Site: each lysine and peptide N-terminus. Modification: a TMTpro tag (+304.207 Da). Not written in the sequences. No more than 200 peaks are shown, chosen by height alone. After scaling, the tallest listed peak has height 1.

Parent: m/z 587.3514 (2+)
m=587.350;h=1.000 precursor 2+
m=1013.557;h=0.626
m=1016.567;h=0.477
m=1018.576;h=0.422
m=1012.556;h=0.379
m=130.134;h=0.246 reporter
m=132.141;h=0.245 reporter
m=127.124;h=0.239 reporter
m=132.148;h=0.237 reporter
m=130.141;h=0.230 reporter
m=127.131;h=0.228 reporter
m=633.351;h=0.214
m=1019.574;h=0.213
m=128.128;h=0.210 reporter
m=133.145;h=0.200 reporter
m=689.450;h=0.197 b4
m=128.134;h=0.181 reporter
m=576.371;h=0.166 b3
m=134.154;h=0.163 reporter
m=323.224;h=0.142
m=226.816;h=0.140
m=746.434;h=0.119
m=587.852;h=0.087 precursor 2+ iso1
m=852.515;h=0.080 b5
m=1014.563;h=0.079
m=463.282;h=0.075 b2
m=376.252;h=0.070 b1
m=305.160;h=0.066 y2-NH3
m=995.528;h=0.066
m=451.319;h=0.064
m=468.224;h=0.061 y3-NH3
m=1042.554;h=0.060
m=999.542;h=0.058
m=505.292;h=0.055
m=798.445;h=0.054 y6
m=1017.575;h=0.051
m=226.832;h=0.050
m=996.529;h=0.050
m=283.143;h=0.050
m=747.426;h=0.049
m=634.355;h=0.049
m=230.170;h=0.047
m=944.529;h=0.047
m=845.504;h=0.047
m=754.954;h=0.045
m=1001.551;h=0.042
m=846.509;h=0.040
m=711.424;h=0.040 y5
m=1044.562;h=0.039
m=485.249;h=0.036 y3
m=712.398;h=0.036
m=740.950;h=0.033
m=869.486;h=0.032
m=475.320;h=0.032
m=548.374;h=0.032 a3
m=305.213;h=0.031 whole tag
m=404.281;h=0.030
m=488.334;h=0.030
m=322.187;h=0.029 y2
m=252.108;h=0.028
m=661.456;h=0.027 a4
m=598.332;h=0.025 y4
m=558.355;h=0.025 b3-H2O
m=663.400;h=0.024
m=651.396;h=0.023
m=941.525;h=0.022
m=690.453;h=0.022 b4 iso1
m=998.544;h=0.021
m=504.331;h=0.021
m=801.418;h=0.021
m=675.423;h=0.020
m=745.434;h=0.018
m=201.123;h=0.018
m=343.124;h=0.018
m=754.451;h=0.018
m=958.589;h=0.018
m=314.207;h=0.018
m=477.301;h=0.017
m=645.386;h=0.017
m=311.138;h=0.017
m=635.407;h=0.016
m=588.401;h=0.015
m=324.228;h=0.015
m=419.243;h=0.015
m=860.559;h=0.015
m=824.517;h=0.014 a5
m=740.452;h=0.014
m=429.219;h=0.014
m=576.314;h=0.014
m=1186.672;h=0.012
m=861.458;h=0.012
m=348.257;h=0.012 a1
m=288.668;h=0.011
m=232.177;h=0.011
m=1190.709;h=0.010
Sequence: ASLIYFR (prob. 0.99)
Chemical formula: C50[13C]7H89N11[15N]2O13
Theoretical neutral mass: 1172.6878 Da
Error: +0.4 ppm
Explained intensity: 49%
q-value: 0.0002
Organism: Bdellovibrio bacteriovorus
Precursor neutral mass: 1172.688 Da

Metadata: Source organism: Bdellovibrio bacteriovorus HD100. Conditions of this sample: strain: HD100 and K-12 MG1655; material: cell pellet; genotype: wild type; medium: Ca/HEPES buffer. Digestion protease: trypsin. For these measurements the instrument was Orbitrap Fusion Lumos.